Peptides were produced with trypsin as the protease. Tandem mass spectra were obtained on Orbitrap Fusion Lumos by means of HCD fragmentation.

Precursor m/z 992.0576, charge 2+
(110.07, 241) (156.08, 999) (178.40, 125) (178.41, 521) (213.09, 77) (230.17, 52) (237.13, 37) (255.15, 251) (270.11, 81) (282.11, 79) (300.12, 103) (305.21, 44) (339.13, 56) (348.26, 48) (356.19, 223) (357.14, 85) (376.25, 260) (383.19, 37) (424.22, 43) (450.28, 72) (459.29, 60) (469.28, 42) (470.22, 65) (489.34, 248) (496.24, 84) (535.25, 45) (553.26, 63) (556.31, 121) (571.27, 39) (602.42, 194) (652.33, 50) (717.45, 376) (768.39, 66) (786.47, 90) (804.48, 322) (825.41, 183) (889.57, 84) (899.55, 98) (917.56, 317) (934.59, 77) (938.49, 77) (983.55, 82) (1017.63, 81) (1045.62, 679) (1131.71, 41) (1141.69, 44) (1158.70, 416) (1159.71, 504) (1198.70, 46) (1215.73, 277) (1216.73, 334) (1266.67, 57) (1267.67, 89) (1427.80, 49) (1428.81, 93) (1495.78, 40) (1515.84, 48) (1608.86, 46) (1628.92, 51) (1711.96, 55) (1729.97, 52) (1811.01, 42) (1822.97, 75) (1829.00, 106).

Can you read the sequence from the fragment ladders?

Precursor record: m/z 992.0576 | charge 2+ | neutral mass 1982.101 Da.

Starting from water plus a proton (19.018), the y series reads from the C-terminus:
y1 156.08: +137.06 = H
y2 255.15: +99.07 = V
y3 356.19: +101.04 = T
y4 469.28: +113.09 = L/I
y5 556.31: +87.03 = S
y7 768.39: +212.08 = maybe D + P; order not shown
y8 825.41: +57.02 = G
y9 938.49: +113.08 = L/I
y? 1266.67: +328.18 = unidentified residues
How far from the last y ion to MH+? 716.44 = unidentified residues

We read the b series from the N-terminus, starting from a proton (1.007):
b1 376.25: +375.24 = A with the terminal +304.21
b2 489.34: +113.09 = L/I
b3 602.42: +113.08 = L/I
b4 717.45: +115.03 = D
b5 804.48: +87.03 = S
b6 917.56: +113.08 = L/I
b7 1045.62: +128.06 = Q
b8 1158.70: +113.08 = L/I
b9 1215.73: +57.03 = G
b11 1427.80: +212.07 = maybe D + P; order not shown

Sequence with mass gaps: [TMTpro]-ALLDSLQLG{212.07}SLTVH. Leu and Ile weigh the same, so both are written L.

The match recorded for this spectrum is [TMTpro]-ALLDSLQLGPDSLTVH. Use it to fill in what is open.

PD accounts for the 212.07 gap (calc. 212.080).
Whole peptide: calculated 1982.101 Da, measured 1982.101.

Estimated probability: 99%
Peak identities: {"y1": 156.08, "b7": 1045.62, "b8 M+1": 1159.71, "b8": 1158.70, "b4": 717.45, "b9 M+1": 1216.73, "b5": 804.48, "b6": 917.56, "b9": 1215.73, "b1": 376.25, "y2": 255.15, "b2": 489.34, "H immonium": 110.07, "y3": 356.19, "b3": 602.42, "y8": 825.41, "y5": 556.31, "internal PDS": 300.12, "b6-H2O": 899.55, "b5-H2O": 786.47, "internal GPDS": 357.14, "a6": 889.57, "parent-NH3^2+": 983.55, "a7": 1017.63, "internal GPD": 270.11, "internal PDS-H2O": 282.11, "y9": 938.49, "internal PD": 213.09, "y7": 768.39, "y12": 1266.67, "b14-NH3": 1711.96, "b11": 1427.80, "a1": 348.26, "b9-NH3": 1198.70, "cleaved tag": 305.21, "b8-NH3": 1141.69, "y4": 469.28, "b15-NH3": 1811.01, "internal LGPD": 383.19, "y2-H2O": 237.13}